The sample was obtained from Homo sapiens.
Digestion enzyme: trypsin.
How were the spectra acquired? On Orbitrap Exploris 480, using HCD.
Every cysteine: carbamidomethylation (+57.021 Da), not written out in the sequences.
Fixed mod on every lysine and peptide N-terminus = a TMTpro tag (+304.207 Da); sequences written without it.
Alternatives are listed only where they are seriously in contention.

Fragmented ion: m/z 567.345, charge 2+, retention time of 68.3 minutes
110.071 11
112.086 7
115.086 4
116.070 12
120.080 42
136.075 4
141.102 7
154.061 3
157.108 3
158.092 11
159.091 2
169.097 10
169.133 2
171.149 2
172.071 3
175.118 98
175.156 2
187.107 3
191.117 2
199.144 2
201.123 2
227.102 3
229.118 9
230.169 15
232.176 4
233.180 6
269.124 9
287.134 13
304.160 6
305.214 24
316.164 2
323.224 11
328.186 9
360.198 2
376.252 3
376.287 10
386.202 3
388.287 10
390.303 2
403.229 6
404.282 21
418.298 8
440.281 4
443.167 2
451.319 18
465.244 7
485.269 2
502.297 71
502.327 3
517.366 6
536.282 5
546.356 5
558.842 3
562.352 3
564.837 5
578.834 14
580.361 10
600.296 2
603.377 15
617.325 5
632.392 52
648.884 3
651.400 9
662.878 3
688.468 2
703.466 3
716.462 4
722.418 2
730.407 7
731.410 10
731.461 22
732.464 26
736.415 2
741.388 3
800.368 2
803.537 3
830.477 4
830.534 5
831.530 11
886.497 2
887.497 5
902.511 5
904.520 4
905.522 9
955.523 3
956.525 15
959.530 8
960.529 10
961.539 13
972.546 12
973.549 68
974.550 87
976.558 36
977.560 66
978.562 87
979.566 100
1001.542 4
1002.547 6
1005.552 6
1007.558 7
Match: VLDVVER
Match confidence: very high
Bonds covered: 6 of 6; Neutral mass: 1132.675 Da; Order not fixed by the main ion series: none
Annotation:
- 112.086: Imm-R-NH3
- 157.108: y1-H2O
- 158.092: y1-NH3
- 175.118: y1
- 287.134: y2-NH3
- 304.160: y2
- 305.214: intact tag
- 328.186: int. LDV
- 376.287: a1
- 386.202: y3-NH3
- 403.229: y3
- 404.282: b1
- 485.269: y4-NH3
- 502.297: y4
- 517.366: b2
- 600.296: y5-NH3
- 617.325: y5
- 632.392: b3
- 703.466: a4
- 730.407: y6
- 731.461: b4
- 830.534: b5